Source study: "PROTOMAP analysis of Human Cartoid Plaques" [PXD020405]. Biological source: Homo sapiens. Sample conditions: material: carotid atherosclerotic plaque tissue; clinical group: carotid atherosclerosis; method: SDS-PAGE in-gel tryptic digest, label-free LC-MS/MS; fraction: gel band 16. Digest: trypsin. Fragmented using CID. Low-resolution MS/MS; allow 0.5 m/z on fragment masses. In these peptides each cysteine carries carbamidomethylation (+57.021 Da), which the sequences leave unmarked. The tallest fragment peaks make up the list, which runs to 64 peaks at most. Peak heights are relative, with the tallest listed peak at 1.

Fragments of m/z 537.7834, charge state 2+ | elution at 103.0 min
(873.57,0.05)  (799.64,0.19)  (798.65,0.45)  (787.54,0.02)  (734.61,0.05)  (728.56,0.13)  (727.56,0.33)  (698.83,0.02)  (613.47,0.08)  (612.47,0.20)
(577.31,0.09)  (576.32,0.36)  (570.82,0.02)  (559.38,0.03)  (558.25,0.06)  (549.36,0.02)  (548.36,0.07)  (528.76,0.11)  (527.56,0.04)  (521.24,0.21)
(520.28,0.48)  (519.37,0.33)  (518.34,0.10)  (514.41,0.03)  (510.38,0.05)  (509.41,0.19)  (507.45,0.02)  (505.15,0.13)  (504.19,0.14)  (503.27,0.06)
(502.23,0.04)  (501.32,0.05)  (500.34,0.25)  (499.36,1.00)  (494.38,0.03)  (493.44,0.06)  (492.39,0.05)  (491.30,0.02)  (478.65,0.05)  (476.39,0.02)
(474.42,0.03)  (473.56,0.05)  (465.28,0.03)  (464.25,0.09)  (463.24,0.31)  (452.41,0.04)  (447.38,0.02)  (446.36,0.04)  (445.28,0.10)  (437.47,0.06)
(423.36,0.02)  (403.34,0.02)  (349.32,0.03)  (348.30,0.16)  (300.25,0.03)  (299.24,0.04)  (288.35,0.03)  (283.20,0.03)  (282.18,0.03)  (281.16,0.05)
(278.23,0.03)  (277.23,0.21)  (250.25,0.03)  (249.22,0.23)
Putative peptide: none found
Measured neutral mass: 1073.552 Da